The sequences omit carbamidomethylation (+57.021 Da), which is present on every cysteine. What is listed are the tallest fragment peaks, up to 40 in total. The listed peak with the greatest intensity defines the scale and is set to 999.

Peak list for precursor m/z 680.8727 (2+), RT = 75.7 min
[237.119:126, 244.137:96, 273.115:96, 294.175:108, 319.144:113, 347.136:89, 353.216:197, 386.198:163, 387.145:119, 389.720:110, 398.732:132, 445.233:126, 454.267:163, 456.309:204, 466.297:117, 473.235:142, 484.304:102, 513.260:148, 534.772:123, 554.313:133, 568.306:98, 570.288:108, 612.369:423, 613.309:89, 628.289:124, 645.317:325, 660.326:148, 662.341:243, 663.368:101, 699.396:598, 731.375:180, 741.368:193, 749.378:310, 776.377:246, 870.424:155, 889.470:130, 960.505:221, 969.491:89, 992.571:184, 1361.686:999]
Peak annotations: 237.119 = y2 +FA; 662.341 = y6; 749.378 = y7 +S; 484.304 = b5; 612.369 = b6 +Q; 699.396 = b7 +S; 645.317 = y6-NH3; 731.375 = y7-H2O; 353.216 = b4-H2O; 466.297 = b5-H2O; 992.571 = b10-H2O; 456.309 = a5; 386.198 = internal GSIQ
Peptide: LLGSIQSPITNFA
Match probability: 0.85
PTMs: none; Mass error: -6.6 ppm; Explained intensity: 42%; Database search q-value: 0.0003; Observed mass: 1359.731 Da; Residues whose order the peaks leave open: L1-I5, P8-N11, F12-A13

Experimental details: Proteins were digested with trypsin.